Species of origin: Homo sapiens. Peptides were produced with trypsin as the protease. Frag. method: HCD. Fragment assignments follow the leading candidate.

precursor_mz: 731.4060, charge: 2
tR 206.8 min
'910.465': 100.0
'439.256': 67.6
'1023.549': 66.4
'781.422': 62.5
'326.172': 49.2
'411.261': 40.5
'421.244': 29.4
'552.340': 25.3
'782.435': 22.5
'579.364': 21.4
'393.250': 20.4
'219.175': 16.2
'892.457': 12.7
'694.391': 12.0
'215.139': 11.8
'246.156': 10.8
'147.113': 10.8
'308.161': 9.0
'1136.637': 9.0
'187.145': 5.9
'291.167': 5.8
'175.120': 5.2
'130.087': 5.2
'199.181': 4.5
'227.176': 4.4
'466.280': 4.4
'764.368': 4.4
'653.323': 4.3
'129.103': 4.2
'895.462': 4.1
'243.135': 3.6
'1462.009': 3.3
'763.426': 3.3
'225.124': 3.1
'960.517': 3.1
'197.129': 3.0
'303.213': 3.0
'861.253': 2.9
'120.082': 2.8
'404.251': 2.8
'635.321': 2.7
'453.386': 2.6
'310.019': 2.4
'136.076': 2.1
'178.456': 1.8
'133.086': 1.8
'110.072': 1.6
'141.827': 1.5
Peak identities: y7 (910.465); b4 (439.256); y8 (1023.549); y6 (781.422); b3 (326.172); a4 (411.261); b4-18 (421.244); b5 (552.340); y4 (579.364); y7-18 (892.457); y5 (694.391); internal-LT (215.139); y1 (147.113); b3-18 (308.161); y9 (1136.637); internal-LT-28 (187.145); y1-17 (130.087); internal-LL-28 (199.181); internal-LL (227.176); y3 (466.280); y1-18 (129.103); internal-LE (243.135); b2 (225.124); a2 (197.129); y2 (303.213); imm(Y) (136.076)
Interpretation: (pyro)-QLTLLESDLYRK, secure
Mods: cyclisation to pyroglutamate on the N-terminus
Molecular formula: C66H108N16O21
Calculated mass: 1460.7875 Da
Mass error: +6.8 ppm
Intensity explained: 82%
Bonds covered: 10 of 11
Taxon: Homo sapiens
Precursor neutral mass: 1460.797 Da
Order taken from the database: Q1-L2